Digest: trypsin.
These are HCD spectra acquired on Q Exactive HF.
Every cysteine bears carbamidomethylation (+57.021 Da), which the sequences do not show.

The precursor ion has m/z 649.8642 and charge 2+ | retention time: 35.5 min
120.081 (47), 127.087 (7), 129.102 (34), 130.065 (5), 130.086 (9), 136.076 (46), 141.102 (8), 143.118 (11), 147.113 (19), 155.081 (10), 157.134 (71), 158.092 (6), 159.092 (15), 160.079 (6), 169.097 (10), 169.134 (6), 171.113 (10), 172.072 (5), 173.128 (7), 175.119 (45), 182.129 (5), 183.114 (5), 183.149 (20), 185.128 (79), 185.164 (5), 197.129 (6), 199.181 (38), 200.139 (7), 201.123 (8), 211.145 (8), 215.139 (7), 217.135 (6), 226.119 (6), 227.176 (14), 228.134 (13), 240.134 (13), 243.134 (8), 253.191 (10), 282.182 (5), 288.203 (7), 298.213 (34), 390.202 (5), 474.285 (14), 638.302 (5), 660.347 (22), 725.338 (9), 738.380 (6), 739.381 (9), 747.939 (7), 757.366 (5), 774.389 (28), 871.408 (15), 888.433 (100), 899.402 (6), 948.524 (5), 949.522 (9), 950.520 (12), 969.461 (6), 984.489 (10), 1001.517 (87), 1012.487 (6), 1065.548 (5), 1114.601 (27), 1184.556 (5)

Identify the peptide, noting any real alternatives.
ALIINNGEWLR - secure

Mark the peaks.
ion	m/z
y7	888.433
y8	1001.517
b2	185.128
a2	157.134
y1	175.119
int LI-CO	199.181
b3	298.213
y6	774.389
y9	1114.601
y5	660.347
y7-NH3	871.408
immonium W	159.092
int LI	227.176
y3	474.285
int IN	228.134
y8-NH3	984.489
y2	288.203
int IN-CO	200.139
y1-NH3	158.092
int NG	172.072
y6-NH3	757.366

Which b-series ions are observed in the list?
b2 and b3.

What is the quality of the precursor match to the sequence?
By calculation the m/z is 649.8644, which means an error of -0.3 ppm.

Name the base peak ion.
The ion at m/z 888.433 is y7, corresponding to the last 7 residues (NNGEWLR), charge 1+.

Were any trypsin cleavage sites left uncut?
No missed sites.